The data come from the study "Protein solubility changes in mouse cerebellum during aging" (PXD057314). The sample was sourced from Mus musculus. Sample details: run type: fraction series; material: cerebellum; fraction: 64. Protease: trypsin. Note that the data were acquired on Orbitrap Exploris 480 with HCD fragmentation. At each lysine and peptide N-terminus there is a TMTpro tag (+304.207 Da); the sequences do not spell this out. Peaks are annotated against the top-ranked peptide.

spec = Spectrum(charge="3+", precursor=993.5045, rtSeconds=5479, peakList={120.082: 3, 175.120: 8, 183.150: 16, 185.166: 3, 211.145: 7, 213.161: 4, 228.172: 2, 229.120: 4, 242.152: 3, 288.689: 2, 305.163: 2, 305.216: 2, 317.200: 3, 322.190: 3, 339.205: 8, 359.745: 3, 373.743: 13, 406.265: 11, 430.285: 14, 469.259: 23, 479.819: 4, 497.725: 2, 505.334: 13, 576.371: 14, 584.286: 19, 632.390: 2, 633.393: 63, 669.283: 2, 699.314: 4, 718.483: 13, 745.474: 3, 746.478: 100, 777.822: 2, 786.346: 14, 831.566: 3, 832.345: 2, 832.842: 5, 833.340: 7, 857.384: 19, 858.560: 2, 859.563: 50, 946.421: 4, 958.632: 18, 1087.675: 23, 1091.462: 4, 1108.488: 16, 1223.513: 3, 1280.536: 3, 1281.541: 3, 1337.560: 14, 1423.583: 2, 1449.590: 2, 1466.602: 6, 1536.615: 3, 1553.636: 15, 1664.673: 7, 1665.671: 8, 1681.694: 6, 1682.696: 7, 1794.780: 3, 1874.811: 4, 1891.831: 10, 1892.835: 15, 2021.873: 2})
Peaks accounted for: 175.120 y(1), 322.190 y(2), 469.259 y(3), 584.286 y(4), 699.314 y(5), 786.346 y(6), 857.384 y(7), 497.725 y(8) 2+, 1108.488 y(9), 1223.513 y(10), 1280.536 y(11), 1337.560 y(12), 669.283 y(12) 2+, 1466.602 y(13), 1553.636 y(14), 1681.694 y(15), 1794.780 y(16), 1891.831 y(17), 946.421 y(17) 2+, 406.265 b(1), 505.334 b(2), 576.371 b(3), 633.393 b(4), 746.478 b(5), 859.563 b(6), 958.632 b(7), 1087.675 b(8), 305.163 y(2)-NH3, 1091.462 y(9)-NH3, 1536.615 y(14)-NH3, 1664.673 y(15)-NH3, 832.345 y(15)-H2O 2+, 832.842 y(15)-NH3 2+, 1874.811 y(17)-NH3, 718.483 a(5), 831.566 a(6), 183.150 internal PI-CO, 185.166 internal IV-CO, 211.145 internal PI, 213.161 internal IV, 229.120 internal VE, 242.152 internal IQ, 339.205 internal PIQ, 120.082 imm F, 305.216 intact tag, 833.340 y(15)-NH3 2+ isotope, 1281.541 y(11) isotope, 1665.671 y(15)-NH3 isotope, 1682.696 y(15) isotope, 1892.835 y(17) isotope
Likeliest peptide: TVAGIIVEPIQSEGGDNHASDDFFR [0.99]
Calculated mass: 2977.4742 Da
Precursor error: +5.9 ppm
Intensity explained: 91%
Bonds covered: 24 of 24
Measured neutral mass: 2977.492 Da
Residues the ladder does not order: none